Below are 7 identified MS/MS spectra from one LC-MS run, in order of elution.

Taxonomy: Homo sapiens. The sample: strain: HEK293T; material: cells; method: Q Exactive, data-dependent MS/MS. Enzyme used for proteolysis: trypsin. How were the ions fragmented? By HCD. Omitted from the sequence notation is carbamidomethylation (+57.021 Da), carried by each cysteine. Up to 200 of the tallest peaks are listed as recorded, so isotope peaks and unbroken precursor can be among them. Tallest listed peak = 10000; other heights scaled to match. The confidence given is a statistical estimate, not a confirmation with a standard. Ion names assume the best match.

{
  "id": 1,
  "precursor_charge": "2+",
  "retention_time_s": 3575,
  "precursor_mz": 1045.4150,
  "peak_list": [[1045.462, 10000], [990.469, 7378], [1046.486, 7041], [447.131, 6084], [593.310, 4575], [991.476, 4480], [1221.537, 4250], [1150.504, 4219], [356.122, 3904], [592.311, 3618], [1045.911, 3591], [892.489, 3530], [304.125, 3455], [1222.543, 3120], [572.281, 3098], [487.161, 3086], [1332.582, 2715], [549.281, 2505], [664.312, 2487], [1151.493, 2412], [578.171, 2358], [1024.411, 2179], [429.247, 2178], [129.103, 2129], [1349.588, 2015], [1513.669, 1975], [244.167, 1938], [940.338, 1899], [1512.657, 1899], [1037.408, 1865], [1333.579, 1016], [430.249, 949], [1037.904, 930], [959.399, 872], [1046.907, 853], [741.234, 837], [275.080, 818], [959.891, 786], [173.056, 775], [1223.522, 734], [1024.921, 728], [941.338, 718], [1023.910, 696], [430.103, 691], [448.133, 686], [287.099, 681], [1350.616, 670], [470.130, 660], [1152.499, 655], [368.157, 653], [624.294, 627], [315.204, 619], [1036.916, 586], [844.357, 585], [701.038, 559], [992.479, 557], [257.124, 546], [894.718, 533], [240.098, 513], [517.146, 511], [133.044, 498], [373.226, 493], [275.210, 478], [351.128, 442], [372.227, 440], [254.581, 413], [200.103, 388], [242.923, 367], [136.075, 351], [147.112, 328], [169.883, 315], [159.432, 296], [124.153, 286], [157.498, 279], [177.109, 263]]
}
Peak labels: 147.112 = y1 +K; 275.210 = y2 +K; 549.281 = y4 +CN; 664.312 = y5 +D; 990.469 = y8 +PTQ; 1150.504 = y9 +C; 1221.537 = y10 +A; 1349.588 = y11 +Q; 1512.657 = y12 +Y; 959.399 = y15^2 +NCM; 173.056 = b1 +[+43.0058]-E; 287.099 = b2 +N; 447.131 = b3 +C; 578.171 = b4 +M; 741.234 = b5 +Y; 940.338 = b7 +QA; 129.103 = y1-H2O; 372.227 = y3-NH3; 1332.582 = y11-NH3; 430.103 = b3-NH3; 1036.916 = precursor-NH3^2; 200.103 = QA internal; 275.080 = NC internal; 133.044 = immonium C(cam); 136.075 = immonium Y; 448.133 = b3+i; 941.338 = b7+i; 991.476 = y8+i; 992.479 = y8+2i; 1222.543 = y10+i; 1333.579 = y11-NH3+i; 1513.669 = y12+i
Leading candidate: [+43.0058]-ENCMYQACPTQDCNKK (firm, 99%)
Precursor mass error: +1.6 ppm
Bonds covered: 12 of 15
Taxon: Homo sapiens
Measured neutral mass: 2088.815 Da
Residues the ladder does not order: P9-Q11, C13-N14

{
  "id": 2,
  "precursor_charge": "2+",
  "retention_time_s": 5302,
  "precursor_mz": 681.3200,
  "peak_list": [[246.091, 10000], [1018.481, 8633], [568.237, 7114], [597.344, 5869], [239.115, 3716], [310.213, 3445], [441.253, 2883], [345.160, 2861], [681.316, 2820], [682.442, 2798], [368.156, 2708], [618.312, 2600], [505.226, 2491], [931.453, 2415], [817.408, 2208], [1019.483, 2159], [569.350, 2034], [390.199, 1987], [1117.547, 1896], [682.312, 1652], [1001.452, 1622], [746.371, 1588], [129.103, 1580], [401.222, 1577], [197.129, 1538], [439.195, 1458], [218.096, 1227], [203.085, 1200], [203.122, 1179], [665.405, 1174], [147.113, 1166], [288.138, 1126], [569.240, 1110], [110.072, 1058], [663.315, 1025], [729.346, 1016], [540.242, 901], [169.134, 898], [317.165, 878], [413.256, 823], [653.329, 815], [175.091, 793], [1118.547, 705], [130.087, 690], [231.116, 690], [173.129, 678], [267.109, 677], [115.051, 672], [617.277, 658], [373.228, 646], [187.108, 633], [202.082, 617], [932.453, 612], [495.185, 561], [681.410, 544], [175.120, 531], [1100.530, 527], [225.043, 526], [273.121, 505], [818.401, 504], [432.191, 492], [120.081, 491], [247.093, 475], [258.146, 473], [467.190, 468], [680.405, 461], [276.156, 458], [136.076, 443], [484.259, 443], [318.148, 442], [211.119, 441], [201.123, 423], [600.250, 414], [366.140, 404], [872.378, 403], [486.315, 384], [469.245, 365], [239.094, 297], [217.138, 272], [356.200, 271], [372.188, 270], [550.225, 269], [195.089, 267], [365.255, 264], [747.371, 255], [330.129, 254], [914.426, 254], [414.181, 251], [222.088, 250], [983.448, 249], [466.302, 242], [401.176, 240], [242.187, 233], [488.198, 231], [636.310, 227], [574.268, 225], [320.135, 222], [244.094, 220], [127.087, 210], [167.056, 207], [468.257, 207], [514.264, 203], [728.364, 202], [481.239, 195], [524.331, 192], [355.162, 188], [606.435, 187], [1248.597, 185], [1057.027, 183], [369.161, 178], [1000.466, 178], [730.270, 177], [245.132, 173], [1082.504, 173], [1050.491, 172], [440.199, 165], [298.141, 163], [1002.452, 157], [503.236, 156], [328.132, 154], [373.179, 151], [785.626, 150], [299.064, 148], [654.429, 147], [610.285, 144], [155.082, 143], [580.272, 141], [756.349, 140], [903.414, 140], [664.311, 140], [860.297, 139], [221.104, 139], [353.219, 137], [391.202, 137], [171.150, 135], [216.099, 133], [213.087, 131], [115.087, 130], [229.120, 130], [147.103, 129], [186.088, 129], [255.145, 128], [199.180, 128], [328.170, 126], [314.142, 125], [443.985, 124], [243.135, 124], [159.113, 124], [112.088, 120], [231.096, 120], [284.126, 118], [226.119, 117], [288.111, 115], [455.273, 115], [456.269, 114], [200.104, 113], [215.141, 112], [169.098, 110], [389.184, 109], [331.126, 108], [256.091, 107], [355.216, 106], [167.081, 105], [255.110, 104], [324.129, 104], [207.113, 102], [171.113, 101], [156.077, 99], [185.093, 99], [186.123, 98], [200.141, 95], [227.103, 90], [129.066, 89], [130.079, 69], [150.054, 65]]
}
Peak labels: 147.113 = y1 +K; 276.156 = y2 +E; 390.199 = y3 +N; 505.226 = y4 +D; 618.312 = y5 +L; 746.371 = y6 +Q; 817.408 = y7 +A; 931.453 = y8 +N; 1018.481 = y9 +S; 1117.547 = y10 +V; 1248.597 = y11 +M; 129.103 = y1-H2O; 130.087 = y1-NH3; 258.146 = y2-H2O; 372.188 = y3-H2O; 488.198 = y4-NH3; 728.364 = y6-H2O; 729.346 = y6-NH3; 914.426 = y8-NH3; 1000.466 = y9-H2O; 1001.452 = y9-NH3; 1100.530 = y10-NH3; 255.110 = SNA-H2O internal; 273.121 = SNA internal; 318.148 = MVS internal; 401.176 = SNAQ internal; 432.191 = MVSN internal; 391.202 = y3+i; 747.371 = y6+i; 932.453 = y8+i; 1002.452 = y9-NH3+i; 1019.483 = y9+i; 1118.547 = y10+i
Leading candidate: [+42.0106]-AMVSNAQLDNEK (good, 90%)
Precursor mass error: -2.8 ppm
Bonds covered: 11 of 11
Measured neutral mass: 1360.625 Da
Residues the ladder does not order: none

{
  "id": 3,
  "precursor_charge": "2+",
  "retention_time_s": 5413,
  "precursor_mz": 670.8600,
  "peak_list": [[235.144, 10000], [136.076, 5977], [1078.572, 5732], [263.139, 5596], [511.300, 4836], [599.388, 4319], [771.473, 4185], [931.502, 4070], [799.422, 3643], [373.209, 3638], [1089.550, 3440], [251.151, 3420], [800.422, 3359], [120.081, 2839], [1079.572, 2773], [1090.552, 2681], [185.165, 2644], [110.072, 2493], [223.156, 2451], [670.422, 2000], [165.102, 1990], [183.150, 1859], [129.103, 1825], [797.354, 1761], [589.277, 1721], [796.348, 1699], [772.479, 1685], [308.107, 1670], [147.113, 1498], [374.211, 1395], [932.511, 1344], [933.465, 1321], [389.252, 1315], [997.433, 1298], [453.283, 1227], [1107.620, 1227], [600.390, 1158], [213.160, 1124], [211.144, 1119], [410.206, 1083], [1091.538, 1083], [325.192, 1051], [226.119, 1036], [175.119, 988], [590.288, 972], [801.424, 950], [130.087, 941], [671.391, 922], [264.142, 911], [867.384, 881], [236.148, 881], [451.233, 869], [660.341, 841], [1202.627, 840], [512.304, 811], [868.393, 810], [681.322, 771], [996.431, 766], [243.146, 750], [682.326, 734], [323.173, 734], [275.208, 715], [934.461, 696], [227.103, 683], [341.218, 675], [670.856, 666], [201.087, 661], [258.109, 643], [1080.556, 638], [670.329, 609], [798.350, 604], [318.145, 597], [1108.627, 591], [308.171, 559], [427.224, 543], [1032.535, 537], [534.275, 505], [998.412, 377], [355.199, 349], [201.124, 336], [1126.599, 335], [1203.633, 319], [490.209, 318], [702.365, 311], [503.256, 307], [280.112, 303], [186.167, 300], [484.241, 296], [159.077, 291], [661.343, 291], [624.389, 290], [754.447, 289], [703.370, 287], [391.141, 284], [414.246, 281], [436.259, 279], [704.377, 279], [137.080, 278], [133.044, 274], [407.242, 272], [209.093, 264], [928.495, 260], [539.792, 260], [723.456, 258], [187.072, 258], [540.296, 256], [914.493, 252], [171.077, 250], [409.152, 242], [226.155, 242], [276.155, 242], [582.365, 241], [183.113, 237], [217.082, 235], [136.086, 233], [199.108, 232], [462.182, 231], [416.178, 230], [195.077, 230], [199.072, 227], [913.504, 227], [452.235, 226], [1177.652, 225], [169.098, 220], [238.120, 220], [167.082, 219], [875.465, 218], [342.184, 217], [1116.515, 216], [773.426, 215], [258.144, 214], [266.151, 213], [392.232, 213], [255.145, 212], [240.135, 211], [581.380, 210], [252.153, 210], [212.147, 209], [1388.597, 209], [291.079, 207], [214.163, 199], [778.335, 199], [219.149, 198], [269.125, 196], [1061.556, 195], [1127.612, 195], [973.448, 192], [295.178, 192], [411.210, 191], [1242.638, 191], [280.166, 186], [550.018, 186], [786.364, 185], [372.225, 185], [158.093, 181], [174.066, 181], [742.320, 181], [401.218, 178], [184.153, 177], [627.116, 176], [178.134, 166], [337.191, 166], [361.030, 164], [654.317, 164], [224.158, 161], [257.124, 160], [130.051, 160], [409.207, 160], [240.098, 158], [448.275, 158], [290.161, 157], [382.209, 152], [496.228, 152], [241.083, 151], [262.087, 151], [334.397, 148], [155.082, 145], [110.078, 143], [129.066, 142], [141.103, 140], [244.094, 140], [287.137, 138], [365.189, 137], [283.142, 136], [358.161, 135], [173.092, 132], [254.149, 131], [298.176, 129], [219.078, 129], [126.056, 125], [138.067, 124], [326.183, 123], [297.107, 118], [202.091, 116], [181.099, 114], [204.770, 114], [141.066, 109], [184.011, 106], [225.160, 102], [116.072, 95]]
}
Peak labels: 147.113 = y1 +K; 275.208 = y2 +K; 389.252 = y3 +N; 599.388 = y5 +PI; 771.473 = y7 +TA; 931.502 = y8 +C; 1078.572 = y9 +F; 539.792 = y9^2; 263.139 = b2 +YV; 410.206 = b3 +F; 742.320 = b6 +CTA; 129.103 = y1-H2O; 130.087 = y1-NH3; 372.225 = y3-NH3; 582.365 = y5-NH3; 754.447 = y7-NH3; 235.144 = a2; 382.209 = a3; 670.856 = precursor^2; 141.103 = AP-CO internal; 155.082 = TA-H2O internal; 169.098 = AP internal; 173.092 = TA internal; 183.150 = PI-CO internal; 211.144 = PI internal; 243.146 = NK internal; 262.087 = CT internal; 280.112 = FC-CO internal; 308.107 = FC internal; 391.141 = FCT-H2O internal; 409.152 = FCT internal; 453.283 = PINK internal; 120.081 = immonium F; 133.044 = immonium C(cam); 136.076 = immonium Y; 137.080 = immonium Y+i; 184.153 = PI-CO internal+i; 212.147 = PI internal+i; 236.148 = a2+i; 264.142 = b2+i; 411.210 = b3+i; 540.296 = y9^2+i; 600.390 = y5+i; 772.479 = y7+i; 932.511 = y8+i; 1079.572 = y9+i
Leading candidate: YVFCTAPINKK (firm, 99%)
Precursor mass error: +7.2 ppm
Bonds covered: 7 of 10
Taxon: Homo sapiens
Measured neutral mass: 1339.705 Da
Residues the ladder does not order: Y1-V2, T5-A6, P7-I8

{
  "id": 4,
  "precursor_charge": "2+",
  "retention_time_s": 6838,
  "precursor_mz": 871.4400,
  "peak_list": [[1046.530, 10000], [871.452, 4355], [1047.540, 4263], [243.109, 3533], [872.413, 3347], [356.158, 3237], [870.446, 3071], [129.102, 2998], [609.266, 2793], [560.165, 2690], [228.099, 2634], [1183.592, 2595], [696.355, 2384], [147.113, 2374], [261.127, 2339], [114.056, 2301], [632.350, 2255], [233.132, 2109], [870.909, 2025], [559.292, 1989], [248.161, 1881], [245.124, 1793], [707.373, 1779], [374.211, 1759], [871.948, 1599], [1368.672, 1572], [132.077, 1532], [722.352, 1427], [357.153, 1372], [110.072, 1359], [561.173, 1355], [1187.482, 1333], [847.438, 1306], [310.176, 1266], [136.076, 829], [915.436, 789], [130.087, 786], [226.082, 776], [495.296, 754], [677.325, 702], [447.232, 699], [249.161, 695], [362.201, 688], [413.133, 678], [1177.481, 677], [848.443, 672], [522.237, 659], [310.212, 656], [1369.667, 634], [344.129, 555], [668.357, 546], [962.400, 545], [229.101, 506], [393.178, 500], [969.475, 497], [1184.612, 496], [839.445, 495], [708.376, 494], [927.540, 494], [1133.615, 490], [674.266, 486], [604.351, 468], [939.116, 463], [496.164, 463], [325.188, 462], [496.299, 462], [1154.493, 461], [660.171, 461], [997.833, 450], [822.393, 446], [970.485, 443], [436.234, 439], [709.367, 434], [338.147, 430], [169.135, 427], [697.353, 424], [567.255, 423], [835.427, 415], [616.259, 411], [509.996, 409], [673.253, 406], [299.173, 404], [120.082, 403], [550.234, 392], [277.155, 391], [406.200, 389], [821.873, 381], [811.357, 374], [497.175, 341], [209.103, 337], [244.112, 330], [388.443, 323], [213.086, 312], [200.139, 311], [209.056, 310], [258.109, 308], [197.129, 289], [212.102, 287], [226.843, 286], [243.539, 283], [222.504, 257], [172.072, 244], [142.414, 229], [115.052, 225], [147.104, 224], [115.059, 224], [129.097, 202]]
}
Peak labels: 147.113 = y1 +K; 248.161 = y2 +T; 362.201 = y3 +N; 522.237 = y4 +C; 609.266 = y5 +S; 722.352 = y6 +L; 1046.530 = y9 +PNL; 1183.592 = y10 +H; 1368.672 = y12 +NA; 261.127 = b2 +M[+15.9949]L; 374.211 = b3 +L; 559.292 = b5 +NA; 696.355 = b6 +H; 1133.615 = b10; 129.102 = y1-H2O; 130.087 = y1-NH3; 197.129 = b2-CH4SO; 310.212 = b3-CH4SO; 495.296 = b5-CH4SO; 632.350 = b6-CH4SO; 233.132 = a2; 668.357 = a6; 839.445 = precursor-CH4SO^2; 299.173 = LNA internal; 325.188 = PNL internal; 436.234 = LNAH internal; 110.072 = immonium H; 496.299 = b5-CH4SO+i; 697.353 = b6+i; 1047.540 = y9+i; 1369.667 = y12+i
Leading candidate: M[+15.9949]LLNAHPNLLSCNTK (firm, 99%)
Precursor mass error: +0.2 ppm
Bonds covered: 10 of 14
Taxon: Homo sapiens
Measured neutral mass: 1740.865 Da
Residues the ladder does not order: M1-L2, N4-A5, P7-L9

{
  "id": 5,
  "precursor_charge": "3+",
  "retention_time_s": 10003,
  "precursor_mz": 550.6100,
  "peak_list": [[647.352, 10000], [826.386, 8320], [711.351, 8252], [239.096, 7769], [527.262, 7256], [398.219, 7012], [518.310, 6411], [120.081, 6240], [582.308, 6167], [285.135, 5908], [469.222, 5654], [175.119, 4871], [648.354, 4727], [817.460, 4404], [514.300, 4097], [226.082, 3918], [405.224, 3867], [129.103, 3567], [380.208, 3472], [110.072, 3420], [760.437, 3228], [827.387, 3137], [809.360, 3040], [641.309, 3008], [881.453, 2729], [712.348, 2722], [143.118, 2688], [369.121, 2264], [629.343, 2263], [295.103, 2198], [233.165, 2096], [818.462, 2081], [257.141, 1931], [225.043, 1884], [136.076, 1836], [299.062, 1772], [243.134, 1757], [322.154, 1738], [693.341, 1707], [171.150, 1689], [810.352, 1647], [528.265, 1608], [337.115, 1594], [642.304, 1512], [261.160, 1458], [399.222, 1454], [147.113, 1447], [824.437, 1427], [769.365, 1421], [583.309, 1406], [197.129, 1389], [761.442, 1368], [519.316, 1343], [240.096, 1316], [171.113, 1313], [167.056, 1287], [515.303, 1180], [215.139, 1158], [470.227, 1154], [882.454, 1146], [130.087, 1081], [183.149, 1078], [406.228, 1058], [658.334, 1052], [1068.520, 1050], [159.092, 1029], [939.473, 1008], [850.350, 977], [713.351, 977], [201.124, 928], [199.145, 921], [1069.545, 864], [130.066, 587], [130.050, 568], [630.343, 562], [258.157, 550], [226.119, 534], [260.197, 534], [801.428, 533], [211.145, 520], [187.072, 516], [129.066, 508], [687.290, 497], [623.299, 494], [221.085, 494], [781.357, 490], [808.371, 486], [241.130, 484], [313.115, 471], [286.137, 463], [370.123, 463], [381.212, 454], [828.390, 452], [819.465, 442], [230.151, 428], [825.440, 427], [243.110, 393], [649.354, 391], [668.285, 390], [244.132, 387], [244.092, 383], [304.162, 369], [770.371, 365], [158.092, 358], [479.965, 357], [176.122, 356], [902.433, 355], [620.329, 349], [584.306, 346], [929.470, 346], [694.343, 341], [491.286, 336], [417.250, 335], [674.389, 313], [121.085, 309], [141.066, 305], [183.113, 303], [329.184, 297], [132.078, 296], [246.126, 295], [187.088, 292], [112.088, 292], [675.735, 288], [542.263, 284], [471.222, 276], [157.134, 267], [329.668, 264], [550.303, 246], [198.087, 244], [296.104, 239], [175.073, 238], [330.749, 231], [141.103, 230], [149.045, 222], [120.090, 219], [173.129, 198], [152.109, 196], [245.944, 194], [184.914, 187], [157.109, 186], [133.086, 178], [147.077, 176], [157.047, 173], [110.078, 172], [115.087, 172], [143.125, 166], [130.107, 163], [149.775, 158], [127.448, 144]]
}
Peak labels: 175.119 = y1 +R; 322.154 = y2 +M[+15.9949]; 469.222 = y3 +F; 582.308 = y4 +L; 711.351 = y5 +E; 824.437 = y6 +L; 881.453 = y7 +G; 285.135 = b2 +HF; 398.219 = b3 +I; 527.262 = b4 +E; 641.309 = b5 +N; 769.365 = b6 +Q; 826.386 = b7 +G; 939.473 = b8 +L; 1068.520 = b9 +E; 157.109 = y1-H2O; 158.092 = y1-NH3; 258.157 = y2-CH4SO; 405.224 = y3-CH4SO; 518.310 = y4-CH4SO; 647.352 = y5-CH4SO; 693.341 = y5-H2O; 760.437 = y6-CH4SO; 817.460 = y7-CH4SO; 380.208 = b3-H2O; 623.299 = b5-H2O; 808.371 = b7-H2O; 809.360 = b7-NH3; 257.141 = a2; 143.118 = GL-CO internal; 171.113 = GL internal; 215.139 = IE-CO internal; 226.082 = EN-H2O internal; 233.165 = FI-CO internal; 243.110 = NQ internal; 243.134 = IE internal; 244.092 = EN internal; 261.160 = FI internal; 110.072 = immonium H; 112.088 = immonium R-NH3; 120.081 = immonium F; 121.085 = immonium F+i; 176.122 = y1+i; 286.137 = b2+i; 381.212 = b3-H2O+i; 399.222 = b3+i; 406.228 = y3-CH4SO+i; 470.227 = y3+i; 519.316 = y4-CH4SO+i; 528.265 = b4+i; 583.309 = y4+i; 648.354 = y5-CH4SO+i; 649.354 = y5-CH4SO+2i; 694.343 = y5-H2O+i; 712.348 = y5+i; 713.351 = y5+2i; 761.442 = y6-CH4SO+i; 770.371 = b6+i; 818.462 = y7-CH4SO+i; 819.465 = y7-CH4SO+2i; 825.440 = y6+i; 827.387 = b7+i; 828.390 = b7+2i; 882.454 = y7+i
Leading candidate: HFIENQGLELFM[+15.9949]R (firm, 99%)
Precursor mass error: +3.0 ppm
Bonds covered: 11 of 12
Taxon: Homo sapiens
Measured neutral mass: 1648.808 Da
Residues the ladder does not order: H1-F2

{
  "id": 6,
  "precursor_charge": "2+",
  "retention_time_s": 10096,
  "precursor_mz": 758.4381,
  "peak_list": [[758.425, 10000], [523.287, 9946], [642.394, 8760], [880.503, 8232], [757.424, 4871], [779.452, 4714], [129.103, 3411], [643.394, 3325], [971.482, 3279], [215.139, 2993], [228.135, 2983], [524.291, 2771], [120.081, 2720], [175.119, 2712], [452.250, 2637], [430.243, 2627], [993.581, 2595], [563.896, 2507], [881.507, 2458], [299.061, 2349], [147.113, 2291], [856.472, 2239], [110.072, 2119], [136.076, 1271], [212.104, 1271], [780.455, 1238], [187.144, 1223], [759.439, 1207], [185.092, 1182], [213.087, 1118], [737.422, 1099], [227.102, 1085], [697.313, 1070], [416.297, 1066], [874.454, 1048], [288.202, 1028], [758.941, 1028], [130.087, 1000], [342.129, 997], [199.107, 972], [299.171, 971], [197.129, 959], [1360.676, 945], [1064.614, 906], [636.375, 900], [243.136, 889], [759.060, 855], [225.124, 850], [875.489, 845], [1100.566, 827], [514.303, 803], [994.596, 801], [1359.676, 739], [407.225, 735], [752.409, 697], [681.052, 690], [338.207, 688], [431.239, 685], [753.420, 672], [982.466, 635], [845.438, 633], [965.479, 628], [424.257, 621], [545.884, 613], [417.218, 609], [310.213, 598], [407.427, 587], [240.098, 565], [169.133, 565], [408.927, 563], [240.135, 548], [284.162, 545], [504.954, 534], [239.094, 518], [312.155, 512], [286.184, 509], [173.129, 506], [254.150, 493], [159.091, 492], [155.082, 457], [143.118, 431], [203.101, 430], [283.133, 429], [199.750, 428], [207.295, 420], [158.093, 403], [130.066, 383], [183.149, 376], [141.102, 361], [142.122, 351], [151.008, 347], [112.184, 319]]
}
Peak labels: 147.113 = y1 +K; 416.297 = y3 +IR; 642.394 = y5 +PE; 779.452 = y6 +H; 880.503 = y7 +T; 993.581 = y8 +I; 1064.614 = y9 +A; 225.124 = b2 +[-17.0265]-QL; 338.207 = b3 +L; 452.250 = b4 +N; 523.287 = b5 +A; 636.375 = b6 +I; 737.422 = b7 +T; 1100.566 = b10 +HPE; 129.103 = y1-H2O; 130.087 = y1-NH3; 286.184 = y2-NH3; 856.472 = b8-H2O; 197.129 = a2; 310.213 = a3; 424.257 = a4; 187.144 = IT-CO internal; 199.107 = PE-CO internal; 215.139 = IT internal; 227.102 = PE internal; 228.135 = LN internal; 243.136 = EI internal; 299.171 = LNA internal; 110.072 = immonium H; 524.291 = b5+i; 643.394 = y5+i; 780.455 = y6+i; 881.507 = y7+i
Leading candidate: [-17.0265]-QLLNAITHPEIRK (firm, 99%)
Precursor mass error: +3.1 ppm
Bonds covered: 9 of 12
Taxon: Homo sapiens
Measured neutral mass: 1514.862 Da
Residues the ladder does not order: Q1-L2, P9-E10, I11-R12

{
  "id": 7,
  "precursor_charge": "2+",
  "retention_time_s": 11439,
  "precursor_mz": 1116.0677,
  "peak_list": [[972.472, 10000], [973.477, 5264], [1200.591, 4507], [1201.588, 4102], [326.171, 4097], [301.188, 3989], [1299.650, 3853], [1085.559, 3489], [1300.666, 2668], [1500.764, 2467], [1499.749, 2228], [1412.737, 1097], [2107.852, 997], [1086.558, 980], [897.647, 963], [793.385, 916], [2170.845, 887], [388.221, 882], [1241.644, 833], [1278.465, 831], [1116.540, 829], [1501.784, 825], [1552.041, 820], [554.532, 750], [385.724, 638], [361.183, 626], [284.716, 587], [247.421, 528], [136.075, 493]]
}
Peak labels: 301.188 = y3 +PGK; 388.221 = y4 +S; 972.472 = y10; 1085.559 = y11 +L; 1200.591 = y12 +D; 1299.650 = y13 +V; 1412.737 = y14 +L; 1499.749 = y15 +S; 1241.644 = b12-H2O; 326.171 = PLD internal; 136.075 = immonium Y; 973.477 = y10+i; 1086.558 = y11+i; 1201.588 = y12+i; 1500.764 = y15+i
Leading candidate: VGSPLDYSLVDLPSTNGQSPGK (good, 90%)
Precursor mass error: +4.1 ppm
Bonds covered: 8 of 21
Taxon: Homo sapiens
Measured neutral mass: 2230.121 Da
Residues the ladder does not order: V1-Y7, P13-Q18, P20-K22